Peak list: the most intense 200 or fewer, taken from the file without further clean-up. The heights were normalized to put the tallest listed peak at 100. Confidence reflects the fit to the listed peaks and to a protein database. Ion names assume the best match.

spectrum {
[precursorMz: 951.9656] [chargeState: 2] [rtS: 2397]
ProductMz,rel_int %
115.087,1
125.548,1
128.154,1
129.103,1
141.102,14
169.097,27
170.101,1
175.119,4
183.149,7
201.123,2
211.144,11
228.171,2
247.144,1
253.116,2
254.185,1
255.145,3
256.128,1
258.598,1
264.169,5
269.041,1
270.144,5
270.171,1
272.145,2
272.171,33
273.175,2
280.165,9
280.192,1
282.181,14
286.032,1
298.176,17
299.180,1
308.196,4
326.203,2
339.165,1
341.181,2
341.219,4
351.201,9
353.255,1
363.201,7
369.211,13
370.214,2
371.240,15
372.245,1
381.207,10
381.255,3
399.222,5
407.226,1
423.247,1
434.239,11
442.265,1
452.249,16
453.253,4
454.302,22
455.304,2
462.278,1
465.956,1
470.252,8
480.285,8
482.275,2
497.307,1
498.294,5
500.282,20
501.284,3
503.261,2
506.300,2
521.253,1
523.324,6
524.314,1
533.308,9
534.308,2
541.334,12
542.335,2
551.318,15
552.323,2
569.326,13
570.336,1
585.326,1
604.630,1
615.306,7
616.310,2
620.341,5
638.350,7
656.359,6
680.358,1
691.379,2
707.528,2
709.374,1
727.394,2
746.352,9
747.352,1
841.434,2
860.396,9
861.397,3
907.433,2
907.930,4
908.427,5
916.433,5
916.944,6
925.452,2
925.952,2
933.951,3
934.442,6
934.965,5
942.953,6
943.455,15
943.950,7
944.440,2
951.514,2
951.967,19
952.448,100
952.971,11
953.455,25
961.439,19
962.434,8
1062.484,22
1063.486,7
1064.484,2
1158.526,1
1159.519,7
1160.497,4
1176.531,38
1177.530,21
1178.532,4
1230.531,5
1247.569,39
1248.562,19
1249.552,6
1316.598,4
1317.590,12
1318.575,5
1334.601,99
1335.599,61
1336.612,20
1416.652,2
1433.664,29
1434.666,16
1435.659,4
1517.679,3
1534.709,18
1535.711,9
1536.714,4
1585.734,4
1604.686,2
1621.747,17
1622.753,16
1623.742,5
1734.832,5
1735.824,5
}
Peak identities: y_1 (175.119), y_2 (272.171), y_3 (371.240), y_4 (500.282), y_5 (615.306), y_6 (746.352), y_7 (860.396), y_8 (961.439), y_9 (1062.484), y_10 (1176.531), y_11 (1247.569), y_12 (1334.601), y_13 (1433.664), y_14 (1534.709), y_15 (1621.747), y_16 (1734.832), y_17++ (916.433), b_2 (169.097), b_3 (282.181), b_4 (369.211), b_6 (569.326), b_7 (656.359), b_8 (727.394), b_9 (841.434), y_2-NH3 (255.145), y_4-H2O (482.275), y_10-H2O (1158.526), y_11-NH3 (1230.531), y_12-H2O (1316.598), y_13-NH3 (1416.652), y_14-NH3 (1517.679), y_17-H2O++ (907.433), y_17-NH3++ (907.930), b_3-H2O (264.169), b_4-H2O (351.201), b_5-H2O (452.249), b_6-H2O (551.318), b_7-H2O (638.350), b_10-NH3 (925.452), a_2 (141.102), a_3 (254.185), a_4 (341.219), a_6 (541.334), parent-H2O++ (942.953), parent-NH3++ (943.455), parent++ (951.967), int(PL-CO) (183.149), int(LS) (201.123), int(PL) (211.144), int(PLS-H2O) (280.165), int(PLS) (298.176), int(PLST) (399.222), int(PLSTV) (498.294), int(PLSTVS) (585.326), b_2 iso1 (170.101), y_2 iso1 (273.175), int(PLS) iso1 (299.180), b_4 iso1 (370.214), y_3 iso1 (372.245), b_5-H2O iso1 (453.253), y_4 iso1 (501.284), a_6 iso1 (542.335), b_6-H2O iso1 (552.323), y_5 iso1 (616.310), y_6 iso1 (747.352), y_7 iso1 (861.397), y_17-NH3++ iso1 (908.427), parent-NH3++ iso1 (943.950), y_8 iso1 (962.434), y_9 iso1 (1063.486), y_9 iso2 (1064.484), y_10 iso1 (1177.530), y_10 iso2 (1178.532), y_11 iso1 (1248.562), y_12 iso1 (1335.599), y_12 iso2 (1336.612), y_13 iso1 (1434.666), y_13 iso2 (1435.659), y_14 iso1 (1535.711), y_14 iso2 (1536.714), y_15 iso1 (1622.753), y_16 iso1 (1735.824)
Top candidate: APLSTVSANTTNMDEVPR
Estimated probability: 0.99
PTMs: none
Molecular formula: C78H131N23O30S
Precursor mass error: +0.7 ppm
From protein: Low density lipoprotein receptor adapter protein 1 (LDLRAP1, Q5SW96)
Observed mass: 1901.917 Da
Residues whose order the peaks leave open: none

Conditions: The sample was taken from Homo sapiens. Digested with trypsin. Note that fragmentation was by HCD.